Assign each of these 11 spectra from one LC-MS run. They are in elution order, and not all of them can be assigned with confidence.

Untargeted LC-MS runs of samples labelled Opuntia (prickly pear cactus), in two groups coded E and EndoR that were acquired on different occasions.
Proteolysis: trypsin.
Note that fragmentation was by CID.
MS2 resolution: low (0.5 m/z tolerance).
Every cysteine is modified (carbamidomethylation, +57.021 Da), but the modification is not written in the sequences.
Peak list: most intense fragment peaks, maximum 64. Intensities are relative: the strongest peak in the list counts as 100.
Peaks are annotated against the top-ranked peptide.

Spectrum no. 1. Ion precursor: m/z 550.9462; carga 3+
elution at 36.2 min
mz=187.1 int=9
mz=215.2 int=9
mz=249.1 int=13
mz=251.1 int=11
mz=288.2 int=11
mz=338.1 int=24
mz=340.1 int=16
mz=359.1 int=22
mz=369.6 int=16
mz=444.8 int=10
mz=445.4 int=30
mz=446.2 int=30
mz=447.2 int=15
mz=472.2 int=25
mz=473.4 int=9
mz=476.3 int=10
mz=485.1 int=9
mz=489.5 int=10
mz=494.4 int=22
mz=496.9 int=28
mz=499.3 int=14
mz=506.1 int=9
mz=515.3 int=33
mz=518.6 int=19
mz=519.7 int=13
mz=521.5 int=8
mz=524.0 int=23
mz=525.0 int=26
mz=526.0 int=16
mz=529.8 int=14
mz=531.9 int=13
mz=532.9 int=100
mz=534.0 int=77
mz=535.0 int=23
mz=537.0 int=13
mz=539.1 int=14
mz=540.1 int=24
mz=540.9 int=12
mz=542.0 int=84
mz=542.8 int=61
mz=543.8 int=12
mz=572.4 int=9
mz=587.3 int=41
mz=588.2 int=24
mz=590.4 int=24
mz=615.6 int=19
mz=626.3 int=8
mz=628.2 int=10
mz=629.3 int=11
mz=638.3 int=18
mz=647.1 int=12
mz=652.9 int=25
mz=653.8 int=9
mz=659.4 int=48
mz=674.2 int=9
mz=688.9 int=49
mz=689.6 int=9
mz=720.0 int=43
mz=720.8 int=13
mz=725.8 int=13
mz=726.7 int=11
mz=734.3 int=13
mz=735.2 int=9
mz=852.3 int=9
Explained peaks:
532.9 → b11++
587.3 → y5
472.2 → y4
590.4 → b12++
359.1 → y3
725.8 → y14++
647.1 → b7-H2O or b13++
288.2 → y2
476.3 → b10++
473.4 → y4 M+1
626.3 → y12++
ID: AEQAHGANN(+0.98)GLDIALR - 80% / AEQAHGAN(+0.98)NGLDIALR - 15%
Positional isomers that this scan does not fully resolve.

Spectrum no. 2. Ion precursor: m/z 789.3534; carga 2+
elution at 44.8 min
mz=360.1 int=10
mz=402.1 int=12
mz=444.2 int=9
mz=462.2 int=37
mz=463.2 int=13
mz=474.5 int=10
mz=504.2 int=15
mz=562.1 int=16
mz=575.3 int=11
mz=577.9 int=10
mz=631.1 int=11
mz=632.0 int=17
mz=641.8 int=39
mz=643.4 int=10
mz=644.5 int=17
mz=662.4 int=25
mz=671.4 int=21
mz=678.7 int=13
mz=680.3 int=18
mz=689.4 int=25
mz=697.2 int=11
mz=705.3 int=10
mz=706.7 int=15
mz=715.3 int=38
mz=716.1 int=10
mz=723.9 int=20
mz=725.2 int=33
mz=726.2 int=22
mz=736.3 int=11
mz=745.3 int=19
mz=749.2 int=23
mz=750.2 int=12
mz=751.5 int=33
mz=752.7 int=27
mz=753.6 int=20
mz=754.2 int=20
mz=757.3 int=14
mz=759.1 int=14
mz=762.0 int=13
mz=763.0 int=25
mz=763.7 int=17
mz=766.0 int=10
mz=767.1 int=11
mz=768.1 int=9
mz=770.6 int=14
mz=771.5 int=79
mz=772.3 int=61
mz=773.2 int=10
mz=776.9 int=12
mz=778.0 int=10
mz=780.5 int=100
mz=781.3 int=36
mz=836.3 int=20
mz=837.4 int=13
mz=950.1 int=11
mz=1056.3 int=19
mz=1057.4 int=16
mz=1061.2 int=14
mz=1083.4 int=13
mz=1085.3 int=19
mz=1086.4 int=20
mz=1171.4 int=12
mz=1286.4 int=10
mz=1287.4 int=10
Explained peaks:
780.5 → precursor-H2O++
462.2 → y4
725.2 → y13++ or b6-NH3
662.4 → y6
749.2 → y7
836.3 → y8
1056.3 → y10
562.1 → b5-NH3
1057.4 → y10 M+1
504.2 → b4-H2O
463.2 → y4 M+1
837.4 → y8 M+1
750.2 → y7 M+1
1171.4 → y11
575.3 → y5
1287.4 → y12 M+1
1286.4 → y12
444.2 → y4-H2O
ID: QYDN(+0.98)GYSSSIKDSI - 90%
Elemental formula: C67H100N16O28; Calculated monoisotopic mass: 1576.6893 Da; Intensity explained: 31%

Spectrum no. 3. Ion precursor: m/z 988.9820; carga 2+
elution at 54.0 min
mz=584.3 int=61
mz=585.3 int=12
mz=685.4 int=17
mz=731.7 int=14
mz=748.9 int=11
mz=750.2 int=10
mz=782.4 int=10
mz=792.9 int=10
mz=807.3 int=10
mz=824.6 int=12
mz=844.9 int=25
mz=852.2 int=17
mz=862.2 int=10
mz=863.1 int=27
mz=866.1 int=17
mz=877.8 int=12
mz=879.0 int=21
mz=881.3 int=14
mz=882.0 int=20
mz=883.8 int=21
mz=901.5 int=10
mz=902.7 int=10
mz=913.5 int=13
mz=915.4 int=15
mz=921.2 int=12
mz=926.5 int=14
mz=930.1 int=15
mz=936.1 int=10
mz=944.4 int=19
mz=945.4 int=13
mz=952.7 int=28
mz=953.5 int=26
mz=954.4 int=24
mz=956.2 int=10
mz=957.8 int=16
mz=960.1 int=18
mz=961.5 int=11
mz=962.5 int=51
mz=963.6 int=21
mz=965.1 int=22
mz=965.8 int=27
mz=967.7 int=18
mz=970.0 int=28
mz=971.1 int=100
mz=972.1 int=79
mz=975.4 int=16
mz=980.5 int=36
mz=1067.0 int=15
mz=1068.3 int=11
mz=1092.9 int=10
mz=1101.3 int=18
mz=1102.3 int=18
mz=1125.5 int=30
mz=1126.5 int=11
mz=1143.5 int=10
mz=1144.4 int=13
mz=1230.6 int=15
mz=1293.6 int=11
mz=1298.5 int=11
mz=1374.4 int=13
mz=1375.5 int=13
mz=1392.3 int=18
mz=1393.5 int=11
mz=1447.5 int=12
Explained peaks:
584.3 → y5
1392.3 → b13
1101.3 → y10
685.4 → y6
1230.6 → y11
1375.5 → b13-H2O M+1
1374.4 → b13-H2O
585.3 → y5 M+1
1393.5 → b13 M+1
ID: LMATISEEGDDETPLQVK picked at isotope +1 - 65% / another sequence or form - 35%

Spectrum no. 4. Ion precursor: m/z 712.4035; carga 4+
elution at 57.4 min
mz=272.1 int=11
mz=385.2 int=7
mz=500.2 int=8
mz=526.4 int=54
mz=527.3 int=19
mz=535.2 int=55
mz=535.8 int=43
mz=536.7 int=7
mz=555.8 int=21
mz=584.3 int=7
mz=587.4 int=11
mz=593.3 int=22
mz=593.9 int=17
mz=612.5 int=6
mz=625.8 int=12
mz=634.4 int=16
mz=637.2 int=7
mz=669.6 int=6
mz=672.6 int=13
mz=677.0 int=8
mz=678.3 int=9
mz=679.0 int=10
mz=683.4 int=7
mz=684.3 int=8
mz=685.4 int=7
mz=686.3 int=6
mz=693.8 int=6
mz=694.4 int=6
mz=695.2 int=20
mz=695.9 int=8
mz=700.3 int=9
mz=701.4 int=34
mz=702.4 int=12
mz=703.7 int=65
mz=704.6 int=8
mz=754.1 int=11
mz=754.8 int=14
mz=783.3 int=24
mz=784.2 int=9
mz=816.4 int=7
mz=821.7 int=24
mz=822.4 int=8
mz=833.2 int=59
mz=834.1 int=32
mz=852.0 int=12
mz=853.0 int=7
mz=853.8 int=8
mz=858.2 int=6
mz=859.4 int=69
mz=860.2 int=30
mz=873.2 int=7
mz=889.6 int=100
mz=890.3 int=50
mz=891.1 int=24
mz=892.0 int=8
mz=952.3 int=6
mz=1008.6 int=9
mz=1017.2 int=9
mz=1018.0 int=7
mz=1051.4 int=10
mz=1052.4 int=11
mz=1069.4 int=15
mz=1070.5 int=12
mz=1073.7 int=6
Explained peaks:
889.6 → b18++
859.4 → b26+++
833.2 → b17++
535.2 → y10++
701.4 → y6
821.7 → b25+++
783.3 → b24+++
555.8 → b17+++
1069.4 → y10
702.4 → y6 M+1
1070.5 → y10 M+1
625.8 → b19+++
587.4 → y5
272.1 → y2
1017.2 → b21++
500.2 → y4
385.2 → y3
694.4 → b6-NH3
1073.7 → b22++
ID: FKPKPIPIGPPPPPSGGLPGTLNSDLPR - 90%
Elemental formula: C133H212N34O35; Calculated monoisotopic mass: 2845.5854 Da; Intensity explained: 43%

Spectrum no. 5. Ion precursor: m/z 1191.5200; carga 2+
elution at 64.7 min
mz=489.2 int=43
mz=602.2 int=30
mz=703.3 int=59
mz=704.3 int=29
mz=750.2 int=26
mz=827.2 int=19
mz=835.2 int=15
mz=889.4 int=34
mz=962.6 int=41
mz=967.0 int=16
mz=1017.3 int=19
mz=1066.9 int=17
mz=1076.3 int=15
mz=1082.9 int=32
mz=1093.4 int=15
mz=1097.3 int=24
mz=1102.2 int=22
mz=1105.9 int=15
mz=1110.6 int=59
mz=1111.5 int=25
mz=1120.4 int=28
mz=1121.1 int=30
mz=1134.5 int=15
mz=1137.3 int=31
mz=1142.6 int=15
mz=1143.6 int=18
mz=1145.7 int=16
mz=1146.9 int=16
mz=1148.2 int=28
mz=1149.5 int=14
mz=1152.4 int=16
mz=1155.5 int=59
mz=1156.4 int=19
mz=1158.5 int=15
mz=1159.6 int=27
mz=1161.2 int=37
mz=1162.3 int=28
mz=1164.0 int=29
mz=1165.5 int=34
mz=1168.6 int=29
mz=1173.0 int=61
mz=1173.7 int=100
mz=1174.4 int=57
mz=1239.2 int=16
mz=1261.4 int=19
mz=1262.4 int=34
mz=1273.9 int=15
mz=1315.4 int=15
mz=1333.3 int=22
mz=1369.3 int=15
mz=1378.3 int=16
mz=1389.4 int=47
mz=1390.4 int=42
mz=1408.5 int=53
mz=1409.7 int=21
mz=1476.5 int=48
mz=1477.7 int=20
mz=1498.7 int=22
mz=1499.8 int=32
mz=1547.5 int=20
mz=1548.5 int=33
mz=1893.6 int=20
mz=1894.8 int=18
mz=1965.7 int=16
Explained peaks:
703.3 → y6
1476.5 → y13
1389.4 → y12
489.2 → y4
1390.4 → y12 M+1
889.4 → y7
1121.1 → b10
602.2 → y5
704.3 → y6 M+1
1893.6 → b16
1547.5 → y14
1261.4 → y10
1017.3 → y8
1894.8 → b16 M+1
835.2 → b6
1093.4 → a10
ID: M(+15.99)VFDYYASGAEDQWTLAENR - 75% / MVYDYYASGAEDQWTLAENR - 10%
Different peptides fit this precursor.

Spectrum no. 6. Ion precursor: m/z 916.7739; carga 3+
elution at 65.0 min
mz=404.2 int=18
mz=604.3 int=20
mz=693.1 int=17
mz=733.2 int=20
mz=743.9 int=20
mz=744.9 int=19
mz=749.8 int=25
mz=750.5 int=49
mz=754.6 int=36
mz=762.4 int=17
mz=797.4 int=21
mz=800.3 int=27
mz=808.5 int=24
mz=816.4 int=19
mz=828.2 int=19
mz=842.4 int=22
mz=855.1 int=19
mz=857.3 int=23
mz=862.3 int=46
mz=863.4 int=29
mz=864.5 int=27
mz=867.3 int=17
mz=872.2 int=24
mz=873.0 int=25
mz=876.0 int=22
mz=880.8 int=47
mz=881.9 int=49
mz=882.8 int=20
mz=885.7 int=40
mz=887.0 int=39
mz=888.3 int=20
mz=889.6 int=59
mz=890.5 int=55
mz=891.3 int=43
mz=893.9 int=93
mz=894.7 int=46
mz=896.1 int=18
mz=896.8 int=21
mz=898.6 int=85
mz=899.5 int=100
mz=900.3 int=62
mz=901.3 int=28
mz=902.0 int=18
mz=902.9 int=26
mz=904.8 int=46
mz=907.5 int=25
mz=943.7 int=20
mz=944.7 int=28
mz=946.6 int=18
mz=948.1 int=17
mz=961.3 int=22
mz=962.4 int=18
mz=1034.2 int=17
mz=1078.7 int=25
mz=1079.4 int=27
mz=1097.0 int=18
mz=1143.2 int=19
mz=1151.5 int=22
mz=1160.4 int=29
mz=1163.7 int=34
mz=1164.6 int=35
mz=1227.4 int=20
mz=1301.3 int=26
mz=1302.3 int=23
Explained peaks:
893.9 → b17++
862.3 → y8
1163.7 → b22-H2O++
1160.4 → y22++
863.4 → y8 M+1
1301.3 → b25++
842.4 → b8
604.3 → y6
743.9 → b14++
943.7 → b18++
404.2 → y4
ID: LTTIQVDAAQNMAEDNAVEETVEGAK picked at isotope +1 - 90%
Elemental formula: C113H187N31O46S; Calculated monoisotopic mass: 2746.2967 Da; Intensity explained: 18%

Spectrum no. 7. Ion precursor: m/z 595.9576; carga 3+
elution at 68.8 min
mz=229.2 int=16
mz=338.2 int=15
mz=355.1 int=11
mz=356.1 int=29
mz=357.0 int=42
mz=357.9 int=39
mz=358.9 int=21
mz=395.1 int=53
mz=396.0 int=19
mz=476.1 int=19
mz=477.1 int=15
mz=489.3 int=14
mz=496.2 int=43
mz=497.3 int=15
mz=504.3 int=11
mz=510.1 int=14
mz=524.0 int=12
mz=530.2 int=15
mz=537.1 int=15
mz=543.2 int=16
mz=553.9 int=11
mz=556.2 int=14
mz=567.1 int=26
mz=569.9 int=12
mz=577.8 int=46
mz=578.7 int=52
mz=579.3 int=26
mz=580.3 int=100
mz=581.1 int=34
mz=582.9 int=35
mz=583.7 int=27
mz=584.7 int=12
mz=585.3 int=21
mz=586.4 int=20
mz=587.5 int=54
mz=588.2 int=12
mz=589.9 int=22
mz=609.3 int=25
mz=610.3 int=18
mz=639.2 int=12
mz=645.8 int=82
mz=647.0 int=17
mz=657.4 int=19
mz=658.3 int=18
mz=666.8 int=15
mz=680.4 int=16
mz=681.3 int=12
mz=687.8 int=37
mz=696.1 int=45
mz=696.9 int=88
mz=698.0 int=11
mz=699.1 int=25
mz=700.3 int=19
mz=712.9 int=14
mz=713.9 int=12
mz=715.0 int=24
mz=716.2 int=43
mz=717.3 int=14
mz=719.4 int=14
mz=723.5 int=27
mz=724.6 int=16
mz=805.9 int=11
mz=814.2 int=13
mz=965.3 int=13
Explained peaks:
580.3 → b10-H2O++
645.8 → b11++
395.1 → y3
696.1 → b12++
496.2 → y4
609.3 → y5
396.0 → y3 M+1
338.2 → y2
497.3 → y4 M+1
489.3 → b8++
814.2 → b7
ID: HN(+0.98)GQNYVYSLLTGYR - 80% / HNGQN(+0.98)YVYSLLTGYR - 5%
Positional isomers that this scan does not fully resolve.

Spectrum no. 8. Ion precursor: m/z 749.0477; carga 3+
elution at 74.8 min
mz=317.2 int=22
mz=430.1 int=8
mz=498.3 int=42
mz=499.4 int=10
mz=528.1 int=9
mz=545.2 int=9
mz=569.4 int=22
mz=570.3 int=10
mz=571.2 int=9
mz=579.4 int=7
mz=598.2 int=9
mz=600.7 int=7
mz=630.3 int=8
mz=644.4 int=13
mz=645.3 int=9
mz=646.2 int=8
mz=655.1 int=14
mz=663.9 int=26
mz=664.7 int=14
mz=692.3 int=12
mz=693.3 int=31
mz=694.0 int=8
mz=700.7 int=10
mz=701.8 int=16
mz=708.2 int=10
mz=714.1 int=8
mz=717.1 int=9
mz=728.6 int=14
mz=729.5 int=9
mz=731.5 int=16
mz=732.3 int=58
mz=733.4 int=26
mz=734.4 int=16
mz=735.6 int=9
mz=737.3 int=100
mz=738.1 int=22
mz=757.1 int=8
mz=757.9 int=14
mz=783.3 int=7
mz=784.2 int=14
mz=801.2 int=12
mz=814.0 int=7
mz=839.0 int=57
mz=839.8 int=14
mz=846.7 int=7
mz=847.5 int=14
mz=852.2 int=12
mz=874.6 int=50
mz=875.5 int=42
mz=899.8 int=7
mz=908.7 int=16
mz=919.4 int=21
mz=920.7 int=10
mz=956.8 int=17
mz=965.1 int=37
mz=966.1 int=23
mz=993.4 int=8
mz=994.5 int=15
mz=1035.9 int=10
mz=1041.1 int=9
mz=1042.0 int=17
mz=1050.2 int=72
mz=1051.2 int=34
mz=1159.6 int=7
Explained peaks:
737.3 → b14++
1050.2 → b20++
965.1 → b18++
663.9 → b13++
317.2 → y3
919.4 → y8
908.7 → b17++
644.4 → y6
852.2 → b16++
801.2 → b15++
528.1 → b4 or b10++
1041.1 → b20-H2O++
993.4 → b19++
430.1 → y4
ID: HQDFPGSNN(+0.98)GTGLFQTIIGLK - 70% / HQDFPGSN(+0.98)NGTGLFQTIIGLK - 10% / HQ(+0.98)DFPGSNNGTGLFQTIIGLK - 5% / another sequence or form - 15%
Positional isomers that this scan does not fully resolve.

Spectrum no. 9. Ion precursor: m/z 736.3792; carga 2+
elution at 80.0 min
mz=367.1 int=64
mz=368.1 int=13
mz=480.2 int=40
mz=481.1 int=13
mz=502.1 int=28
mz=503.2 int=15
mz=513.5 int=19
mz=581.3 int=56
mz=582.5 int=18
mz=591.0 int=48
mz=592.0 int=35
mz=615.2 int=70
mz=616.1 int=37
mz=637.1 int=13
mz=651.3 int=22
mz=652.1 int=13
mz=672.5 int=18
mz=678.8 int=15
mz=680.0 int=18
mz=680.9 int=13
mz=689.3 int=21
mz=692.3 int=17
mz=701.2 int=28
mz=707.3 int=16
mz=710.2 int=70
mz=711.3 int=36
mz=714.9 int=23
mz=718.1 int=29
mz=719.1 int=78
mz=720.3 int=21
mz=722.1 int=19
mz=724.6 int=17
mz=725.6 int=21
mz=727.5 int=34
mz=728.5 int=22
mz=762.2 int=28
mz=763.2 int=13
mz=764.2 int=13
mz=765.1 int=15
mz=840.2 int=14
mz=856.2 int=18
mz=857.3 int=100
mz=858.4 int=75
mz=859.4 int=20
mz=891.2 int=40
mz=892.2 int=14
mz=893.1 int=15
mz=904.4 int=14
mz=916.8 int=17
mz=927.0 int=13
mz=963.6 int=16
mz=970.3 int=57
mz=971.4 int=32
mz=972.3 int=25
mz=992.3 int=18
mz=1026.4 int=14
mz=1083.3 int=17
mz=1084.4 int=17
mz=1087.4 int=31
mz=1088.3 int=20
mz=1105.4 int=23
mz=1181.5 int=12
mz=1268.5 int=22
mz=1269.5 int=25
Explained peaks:
857.3 → y7
710.2 → y6
615.2 → b6
367.1 → y3
970.3 → y8
581.3 → y5
891.2 → b8
480.2 → y4
616.1 → b6 M+1
711.3 → y6 M+1
727.5 → precursor-H2O++
971.4 → y8 M+1
762.2 → b7
502.1 → b5
1105.4 → b10
1268.5 → b11
992.3 → b9
672.5 → y11++
892.2 → b8 M+1
840.2 → y7-NH3
763.2 → b7 M+1
481.1 → y4 M+1
368.1 → y3 M+1
ID: AGMELLFQ(+0.98)TIYGK - 99%
Elemental formula: C68H106N14O20S; Calculated monoisotopic mass: 1470.7429 Da; Intensity explained: 48%

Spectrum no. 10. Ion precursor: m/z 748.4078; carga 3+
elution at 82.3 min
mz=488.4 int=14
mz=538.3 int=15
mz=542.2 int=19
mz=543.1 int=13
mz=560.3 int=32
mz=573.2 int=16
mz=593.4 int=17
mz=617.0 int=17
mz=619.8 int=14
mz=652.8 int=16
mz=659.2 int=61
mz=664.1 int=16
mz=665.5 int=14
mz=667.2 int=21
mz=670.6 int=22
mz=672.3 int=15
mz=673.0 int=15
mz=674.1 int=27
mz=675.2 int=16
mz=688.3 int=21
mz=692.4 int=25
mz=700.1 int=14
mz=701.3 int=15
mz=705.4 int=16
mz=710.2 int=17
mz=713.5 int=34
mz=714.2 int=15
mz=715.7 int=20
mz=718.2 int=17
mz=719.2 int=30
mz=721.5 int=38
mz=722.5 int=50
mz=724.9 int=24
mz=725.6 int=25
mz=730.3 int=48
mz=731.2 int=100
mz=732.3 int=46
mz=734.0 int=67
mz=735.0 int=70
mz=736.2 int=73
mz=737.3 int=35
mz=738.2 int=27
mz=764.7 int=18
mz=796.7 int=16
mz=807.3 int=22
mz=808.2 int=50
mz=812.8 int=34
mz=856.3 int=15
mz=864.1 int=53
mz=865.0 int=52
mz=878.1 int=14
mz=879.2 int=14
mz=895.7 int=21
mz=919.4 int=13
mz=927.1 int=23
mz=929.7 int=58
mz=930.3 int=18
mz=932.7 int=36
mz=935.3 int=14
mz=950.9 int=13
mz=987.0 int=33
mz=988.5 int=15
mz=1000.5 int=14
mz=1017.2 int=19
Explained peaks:
734.0 → y13++
929.7 → y16++
864.1 → y15++ or b15++
ID: VGDIMIFPQSLLHFQVNVGK picked at isotope +1 - 45% / another sequence or form - 55%

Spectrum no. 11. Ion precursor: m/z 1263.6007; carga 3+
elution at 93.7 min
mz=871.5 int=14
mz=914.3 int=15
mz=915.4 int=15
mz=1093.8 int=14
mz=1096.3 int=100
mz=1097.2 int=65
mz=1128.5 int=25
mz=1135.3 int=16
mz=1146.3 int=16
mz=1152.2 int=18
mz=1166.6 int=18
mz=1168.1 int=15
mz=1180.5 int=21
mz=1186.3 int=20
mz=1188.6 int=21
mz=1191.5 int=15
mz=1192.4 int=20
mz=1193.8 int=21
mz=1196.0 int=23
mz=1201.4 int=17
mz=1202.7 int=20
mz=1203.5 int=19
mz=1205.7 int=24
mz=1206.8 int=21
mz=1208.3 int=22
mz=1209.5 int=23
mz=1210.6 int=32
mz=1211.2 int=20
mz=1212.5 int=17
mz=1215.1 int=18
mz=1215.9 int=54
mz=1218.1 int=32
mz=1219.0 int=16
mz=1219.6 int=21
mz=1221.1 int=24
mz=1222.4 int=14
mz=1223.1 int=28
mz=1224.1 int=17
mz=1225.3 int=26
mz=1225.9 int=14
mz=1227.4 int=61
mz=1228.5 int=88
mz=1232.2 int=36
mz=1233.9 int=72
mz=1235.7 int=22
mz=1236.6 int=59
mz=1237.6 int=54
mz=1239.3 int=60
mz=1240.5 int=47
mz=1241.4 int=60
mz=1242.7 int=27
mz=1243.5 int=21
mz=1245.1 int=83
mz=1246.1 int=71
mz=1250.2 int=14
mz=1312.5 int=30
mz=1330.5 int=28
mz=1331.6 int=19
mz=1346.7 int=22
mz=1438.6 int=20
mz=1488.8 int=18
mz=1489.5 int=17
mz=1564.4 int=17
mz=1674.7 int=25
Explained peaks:
1096.3 → y9
1097.2 → y9 M+1
1215.9 → y21++
1232.2 → b24++
1330.5 → y24++
1128.5 → b11
1346.7 → b26++
1166.6 → b23++
914.3 → b9 or b19++
871.5 → y7
ID: SDPAAPVYITIGDGGNLEGLVYEMTQPQPDYSAYR picked at isotope +1 - 60% / another sequence or form - 40%